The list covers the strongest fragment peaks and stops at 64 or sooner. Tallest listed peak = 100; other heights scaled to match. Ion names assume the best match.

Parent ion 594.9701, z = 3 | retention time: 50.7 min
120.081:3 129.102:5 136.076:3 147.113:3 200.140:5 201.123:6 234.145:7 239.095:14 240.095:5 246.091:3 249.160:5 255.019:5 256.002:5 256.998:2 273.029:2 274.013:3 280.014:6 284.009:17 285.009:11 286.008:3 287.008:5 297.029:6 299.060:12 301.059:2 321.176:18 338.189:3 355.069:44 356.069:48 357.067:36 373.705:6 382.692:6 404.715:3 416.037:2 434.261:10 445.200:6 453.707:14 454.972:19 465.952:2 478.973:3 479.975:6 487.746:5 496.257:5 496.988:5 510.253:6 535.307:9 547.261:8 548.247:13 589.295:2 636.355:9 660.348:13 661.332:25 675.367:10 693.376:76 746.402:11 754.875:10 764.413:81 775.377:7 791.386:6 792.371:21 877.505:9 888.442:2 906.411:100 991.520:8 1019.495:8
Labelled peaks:
b7: 906.411
y8: 764.413
y7: 693.376
b5: 661.332
b6: 792.371
y3: 321.176
b7++: 453.707
b4: 548.247
y8-H2O: 746.402
y7-H2O: 675.367
y4: 434.261
y6: 636.355
y9: 877.505
y5: 535.307
b8: 1019.495
y2: 234.145
y8-H2O++: 373.705
b7-NH3++: 445.200
b8++: 510.253
LS internal: 201.123
y1-H2O: 129.102
y1: 147.113
MN internal: 246.091
y7-H2O++: 338.189
imm F: 120.081
prec-NH3+++: 589.295
Candidate: FRQ(+0.98)DLMNIAGTTLSSK 75% or FRQDLMN(+0.98)IAGTTLSSK 25%
The peaks do not settle the modification site.
Protein: T-complex protein 1 subunit beta (CCT2, P78371)

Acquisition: The specimen is from Homo sapiens. Digestion protease: trypsin. Acquired with HCD fragmentation.